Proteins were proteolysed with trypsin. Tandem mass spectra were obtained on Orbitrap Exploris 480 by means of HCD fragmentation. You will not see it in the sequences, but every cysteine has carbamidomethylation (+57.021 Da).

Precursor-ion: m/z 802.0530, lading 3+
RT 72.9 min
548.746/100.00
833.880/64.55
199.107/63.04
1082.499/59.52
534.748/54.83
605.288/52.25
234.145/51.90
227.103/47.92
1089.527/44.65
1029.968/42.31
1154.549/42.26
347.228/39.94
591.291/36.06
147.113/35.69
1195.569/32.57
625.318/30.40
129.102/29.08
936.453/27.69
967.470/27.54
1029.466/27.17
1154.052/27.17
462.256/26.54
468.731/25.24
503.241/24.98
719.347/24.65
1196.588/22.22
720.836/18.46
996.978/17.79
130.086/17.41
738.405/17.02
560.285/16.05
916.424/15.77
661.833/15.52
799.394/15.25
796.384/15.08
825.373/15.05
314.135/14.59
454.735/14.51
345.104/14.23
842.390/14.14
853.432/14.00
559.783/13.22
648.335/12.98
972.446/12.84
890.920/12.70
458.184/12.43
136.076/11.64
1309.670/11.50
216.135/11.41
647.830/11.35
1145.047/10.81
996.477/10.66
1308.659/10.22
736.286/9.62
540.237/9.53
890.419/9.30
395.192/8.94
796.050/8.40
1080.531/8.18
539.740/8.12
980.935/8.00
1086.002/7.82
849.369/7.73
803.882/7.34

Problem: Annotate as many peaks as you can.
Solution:
ion	m/z
y1-H2O	129.102
y1-NH3	130.086
Imm-Y	136.076
y1	147.113
a2	199.107
y2-H2O	216.135
b2	227.103
y2	234.145
b3	314.135
internal DND	345.104
y3	347.228
b4-H2O	395.192
y4	462.256
b8^2	468.731
b9-H2O^2	539.740
b9-NH3^2	540.237
b9^2	548.746
b10^2	605.288
y5	625.318
b11^2	661.833
b12^2	719.347
y6	738.405
prec-H2O^3	796.050
prec-NH3^3	796.384
b7	799.394
b14^2	833.880
y7	853.432
b15^2	890.419
b15^2+i	890.920
b8	936.453
y8	967.470
y16^2	996.477
y16^2+i	996.978
b17^2	1029.466
b17^2+i	1029.968
y18-H2O^2	1080.531
y9	1082.499
b18^2	1086.002
y18^2	1089.527
y19-H2O^2	1145.047
y19^2	1154.052
y19^2+i	1154.549
y11	1308.659
y11+i	1309.670

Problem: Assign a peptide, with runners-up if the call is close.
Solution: PESVTREHCLIDNDIYDLSK (confidence 0.99)

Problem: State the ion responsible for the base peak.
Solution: mz=548.746; ion=b9^2; description=the first 9 residues (PESVTREHC), charge 2+